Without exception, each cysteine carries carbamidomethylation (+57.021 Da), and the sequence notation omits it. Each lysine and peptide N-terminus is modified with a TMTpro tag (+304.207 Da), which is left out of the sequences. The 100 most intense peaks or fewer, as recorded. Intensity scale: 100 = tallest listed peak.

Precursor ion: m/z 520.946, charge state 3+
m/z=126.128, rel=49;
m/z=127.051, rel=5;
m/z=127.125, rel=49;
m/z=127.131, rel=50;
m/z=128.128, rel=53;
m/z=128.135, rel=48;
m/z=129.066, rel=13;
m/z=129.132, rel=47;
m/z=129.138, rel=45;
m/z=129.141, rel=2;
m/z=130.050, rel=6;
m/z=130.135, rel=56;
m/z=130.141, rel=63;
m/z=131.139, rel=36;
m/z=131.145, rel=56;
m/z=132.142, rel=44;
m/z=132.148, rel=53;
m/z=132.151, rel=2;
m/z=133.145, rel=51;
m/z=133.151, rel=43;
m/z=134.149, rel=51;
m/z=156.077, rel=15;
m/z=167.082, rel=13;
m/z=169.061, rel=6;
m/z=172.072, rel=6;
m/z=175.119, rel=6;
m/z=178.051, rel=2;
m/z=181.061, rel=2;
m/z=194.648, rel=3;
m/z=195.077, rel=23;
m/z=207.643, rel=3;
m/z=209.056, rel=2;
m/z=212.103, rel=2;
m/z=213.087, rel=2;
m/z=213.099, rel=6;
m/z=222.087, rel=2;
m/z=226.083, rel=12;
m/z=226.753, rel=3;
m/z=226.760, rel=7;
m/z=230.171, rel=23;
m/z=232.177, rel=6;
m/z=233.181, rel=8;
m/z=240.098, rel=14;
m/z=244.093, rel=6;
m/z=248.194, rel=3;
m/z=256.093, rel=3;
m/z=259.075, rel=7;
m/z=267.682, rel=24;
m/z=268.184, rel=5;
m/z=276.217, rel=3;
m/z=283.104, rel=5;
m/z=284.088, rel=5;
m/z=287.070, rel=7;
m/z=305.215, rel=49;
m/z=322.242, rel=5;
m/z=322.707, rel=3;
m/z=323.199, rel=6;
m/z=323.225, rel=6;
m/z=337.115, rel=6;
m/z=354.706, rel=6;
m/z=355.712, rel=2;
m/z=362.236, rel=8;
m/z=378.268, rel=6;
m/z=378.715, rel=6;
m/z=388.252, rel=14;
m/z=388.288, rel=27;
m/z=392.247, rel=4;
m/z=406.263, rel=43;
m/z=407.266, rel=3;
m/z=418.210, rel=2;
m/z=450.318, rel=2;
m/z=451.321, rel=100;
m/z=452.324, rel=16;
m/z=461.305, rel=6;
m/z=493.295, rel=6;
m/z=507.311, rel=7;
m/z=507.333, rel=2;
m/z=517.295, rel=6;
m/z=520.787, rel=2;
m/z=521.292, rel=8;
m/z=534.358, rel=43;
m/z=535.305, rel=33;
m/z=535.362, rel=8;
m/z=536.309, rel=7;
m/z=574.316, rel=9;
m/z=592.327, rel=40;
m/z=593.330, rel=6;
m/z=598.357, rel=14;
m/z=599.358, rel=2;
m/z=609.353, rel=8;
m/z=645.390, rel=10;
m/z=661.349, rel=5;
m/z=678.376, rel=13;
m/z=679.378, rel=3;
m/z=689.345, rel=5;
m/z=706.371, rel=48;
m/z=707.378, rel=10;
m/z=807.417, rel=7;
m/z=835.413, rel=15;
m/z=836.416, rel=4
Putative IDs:
1. TEGNEQM(+15.99)K (0.99)
Modified residues: oxidation on M7
Elemental formula: C52[13C]14H111N13[15N]4O23S
Bonds covered: 7 of 7
Protein: Small glutamine-rich tetratricopeptide repeat-containing protein alpha (Sgta, O70593)
Location: 96-103
Organism: Rattus norvegicus
Order not fixed by the main ion series: none
Matched peaks: reporter ion at 126.128 | reporter ion at 127.125 | reporter ion at 127.131 | reporter ion at 128.128 | reporter ion at 128.135 | reporter ion at 129.132 | reporter ion at 129.138 | reporter ion at 129.141 | reporter ion at 130.135 | reporter ion at 130.141 | reporter ion at 131.139 | reporter ion at 131.145 | reporter ion at 132.142 | reporter ion at 132.148 | reporter ion at 132.151 | reporter ion at 133.145 | reporter ion at 133.151 | reporter ion at 134.149 | whole tag at 305.215 | a1 at 378.268 | b1 at 406.263 | b1+i at 407.266 | y1 at 451.321 | y1+i at 452.324 | a2 at 507.311 | b2-H2O at 517.295 | y2-CH4SO at 534.358 | b2 at 535.305 | y2-CH4SO+i at 535.362 | b2+i at 536.309 | b3-H2O at 574.316 | b3 at 592.327 | b3+i at 593.330 | y2 at 598.357 | y2+i at 599.358 | a4 at 678.376 | a4+i at 679.378 | b4-NH3 at 689.345 | b4 at 706.371 | b4+i at 707.378 | a5 at 807.417 | b5 at 835.413 | b5+i at 836.416

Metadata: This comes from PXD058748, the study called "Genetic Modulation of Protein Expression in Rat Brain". Organism of origin: Rattus norvegicus. Sample conditions: material: whole brain. Protein digestion was performed with trypsin. Setup: Orbitrap Fusion, HCD.